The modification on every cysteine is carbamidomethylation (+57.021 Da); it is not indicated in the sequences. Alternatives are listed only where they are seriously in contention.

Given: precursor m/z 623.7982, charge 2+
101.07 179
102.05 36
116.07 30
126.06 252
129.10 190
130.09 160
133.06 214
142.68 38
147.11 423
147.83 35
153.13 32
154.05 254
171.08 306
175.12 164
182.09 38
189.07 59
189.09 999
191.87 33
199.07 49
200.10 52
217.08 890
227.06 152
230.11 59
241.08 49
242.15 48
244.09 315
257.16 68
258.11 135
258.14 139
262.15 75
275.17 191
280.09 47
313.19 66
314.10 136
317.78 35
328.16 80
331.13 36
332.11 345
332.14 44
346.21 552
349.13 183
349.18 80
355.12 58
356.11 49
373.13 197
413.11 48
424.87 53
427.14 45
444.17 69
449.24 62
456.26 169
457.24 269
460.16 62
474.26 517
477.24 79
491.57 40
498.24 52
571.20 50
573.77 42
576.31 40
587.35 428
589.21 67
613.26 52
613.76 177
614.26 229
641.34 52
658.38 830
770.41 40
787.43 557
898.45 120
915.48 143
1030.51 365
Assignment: SEDQEAIQAQK
How sure: firm
Chemical formula: C50H83N15O22 | Calculated monoisotopic mass: 1245.5837 Da | Error: -1.5 ppm | Intensity explained: 74% | Measured neutral mass: 1245.582 Da | Residues whose order the peaks leave open: S1-E2
Marked peaks: [(101.07, "Q immonium"), (102.05, "E immonium"), (129.10, "y1-18"), (130.09, "y1-17"), (147.11, "y1"), (189.09, "a2"), (199.07, "b2-18"), (200.10, "int(QA)"), (217.08, "b2"), (230.11, "int(QE-28)"), (242.15, "int(IQ)"), (244.09, "int(DQ)"), (257.16, "y2-18"), (258.11, "int(QE)"), (258.14, "y2-17"), (275.17, "y2"), (313.19, "int(AIQ)"), (314.10, "b3-18"), (328.16, "int(QAQ)"), (332.11, "b3"), (346.21, "y3"), (355.12, "int(EDQ-18)"), (373.13, "int(EDQ)"), (444.17, "int(DQEA)"), (449.24, "y8-18^2"), (456.26, "y4-18"), (457.24, "y4-17"), (460.16, "b4"), (474.26, "y4"), (571.20, "b5-18"), (587.35, "y5"), (589.21, "b5"), (658.38, "y6"), (787.43, "y7"), (898.45, "y8-17"), (915.48, "y8"), (1030.51, "y9")]

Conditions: Sample organism: Homo sapiens. Sample details: strain: K562; treatment: none (nuclear proteome); extract: nuclear extract, FASP digest; method: label-free, UPS2 spike-in. The method of fragmentation was HCD.